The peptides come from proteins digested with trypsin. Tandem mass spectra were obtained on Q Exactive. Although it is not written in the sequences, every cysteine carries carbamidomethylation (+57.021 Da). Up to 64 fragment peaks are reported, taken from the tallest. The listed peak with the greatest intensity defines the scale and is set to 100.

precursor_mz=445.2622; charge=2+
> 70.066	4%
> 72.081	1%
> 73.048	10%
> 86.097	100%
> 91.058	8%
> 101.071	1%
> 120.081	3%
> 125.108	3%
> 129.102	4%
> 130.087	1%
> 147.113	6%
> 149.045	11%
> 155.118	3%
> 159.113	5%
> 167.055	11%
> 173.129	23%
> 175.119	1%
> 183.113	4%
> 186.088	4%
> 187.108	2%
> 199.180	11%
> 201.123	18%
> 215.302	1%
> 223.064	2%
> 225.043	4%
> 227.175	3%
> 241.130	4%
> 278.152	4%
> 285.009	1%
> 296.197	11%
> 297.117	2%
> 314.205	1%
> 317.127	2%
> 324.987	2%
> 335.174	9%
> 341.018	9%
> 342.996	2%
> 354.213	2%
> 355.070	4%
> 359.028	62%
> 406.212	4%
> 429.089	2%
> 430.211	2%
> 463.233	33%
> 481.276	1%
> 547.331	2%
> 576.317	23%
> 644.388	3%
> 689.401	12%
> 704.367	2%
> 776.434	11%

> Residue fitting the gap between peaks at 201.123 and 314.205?
Between the peaks lies a gap of 113.082, matching leucine or isoleucine (L/I), for which the residue mass is 113.084.

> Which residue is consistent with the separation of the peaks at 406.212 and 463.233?
They sit 57.021 apart, and that matches glycine (G) (residue mass 57.021).

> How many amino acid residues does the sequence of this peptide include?
It contains 9 residues.

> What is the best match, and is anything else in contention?
LSLIGAGMK
How sure: firm, 99%
Not ruled out: none close

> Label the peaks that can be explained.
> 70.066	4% [n/a]
> 72.081	1% [n/a]
> 73.048	10% [n/a]
> 86.097	100% [imm. L/I]
> 91.058	8% [n/a]
> 101.071	1% [n/a]
> 120.081	3% [n/a]
> 125.108	3% [n/a]
> 129.102	4% [y1-18]
> 130.087	1% [y1-17]
> 147.113	6% [y1]
> 149.045	11% [n/a]
> 155.118	3% [n/a]
> 159.113	5% [n/a]
> 167.055	11% [n/a]
> 173.129	23% [a2]
> 175.119	1% [n/a]
> 183.113	4% [b2-18]
> 186.088	4% [GAG internal]
> 187.108	2% [n/a]
> 199.180	11% [LI-28 internal]
> 201.123	18% [b2]
> 215.302	1% [n/a]
> 223.064	2% [n/a]
> 225.043	4% [n/a]
> 227.175	3% [LI internal]
> 241.130	4% [n/a]
> 278.152	4% [y2]
> 285.009	1% [n/a]
> 296.197	11% [b3-18]
> 297.117	2% [n/a]
> 314.205	1% [b3]
> 317.127	2% [GAGM internal]
> 324.987	2% [n/a]
> 335.174	9% [y3]
> 341.018	9% [n/a]
> 342.996	2% [n/a]
> 354.213	2% [n/a]
> 355.070	4% [n/a]
> 359.028	62% [n/a]
> 406.212	4% [y4]
> 429.089	2% [n/a]
> 430.211	2% [n/a]
> 463.233	33% [y5]
> 481.276	1% [n/a]
> 547.331	2% [n/a]
> 576.317	23% [y6]
> 644.388	3% [n/a]
> 689.401	12% [y7]
> 704.367	2% [n/a]
> 776.434	11% [y8]

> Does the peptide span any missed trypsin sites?
No missed sites.

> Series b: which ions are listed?
b2 and b3.